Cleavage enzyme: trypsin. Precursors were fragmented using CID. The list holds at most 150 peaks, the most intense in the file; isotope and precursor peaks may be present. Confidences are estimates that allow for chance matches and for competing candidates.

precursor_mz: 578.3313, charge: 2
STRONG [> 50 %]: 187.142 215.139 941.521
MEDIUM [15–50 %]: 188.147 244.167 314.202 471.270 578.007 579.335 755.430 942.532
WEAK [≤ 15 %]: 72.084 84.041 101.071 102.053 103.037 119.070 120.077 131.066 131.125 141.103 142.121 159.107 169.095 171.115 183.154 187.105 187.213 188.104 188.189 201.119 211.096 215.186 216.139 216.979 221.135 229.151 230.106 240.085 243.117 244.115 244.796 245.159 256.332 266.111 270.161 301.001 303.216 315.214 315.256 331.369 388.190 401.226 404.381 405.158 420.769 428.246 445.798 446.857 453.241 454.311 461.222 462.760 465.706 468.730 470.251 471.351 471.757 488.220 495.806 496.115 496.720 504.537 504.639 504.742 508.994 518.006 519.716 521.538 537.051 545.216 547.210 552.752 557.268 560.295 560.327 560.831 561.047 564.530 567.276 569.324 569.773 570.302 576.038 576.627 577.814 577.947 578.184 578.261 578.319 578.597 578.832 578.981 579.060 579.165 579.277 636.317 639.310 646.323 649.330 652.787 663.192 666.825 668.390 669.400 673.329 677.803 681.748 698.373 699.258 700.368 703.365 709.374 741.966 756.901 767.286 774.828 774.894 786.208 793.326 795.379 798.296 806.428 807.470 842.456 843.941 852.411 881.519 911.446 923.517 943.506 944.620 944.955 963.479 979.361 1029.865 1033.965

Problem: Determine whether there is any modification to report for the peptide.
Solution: No modifications to list.

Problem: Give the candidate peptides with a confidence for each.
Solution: TIVSSVDPIPK
ID confidence: 0.99

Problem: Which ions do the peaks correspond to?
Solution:
a2	187.142
b2	215.139
y9	941.521
y2	244.167
a2+i	188.147
y9+i	942.532
y7	755.430
b3	314.202
y9^2	471.270
y4	454.311
y8	842.456
V immonium	72.084
VS-H2O internal	169.095
y6	668.390
y9-NH3^2	462.760
y9-H2O	923.517
VS internal	187.105
y5	569.324
b5-H2O	470.251

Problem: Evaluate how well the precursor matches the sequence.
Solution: Since the calculated m/z is 578.3346, the error works out to -5.7 ppm.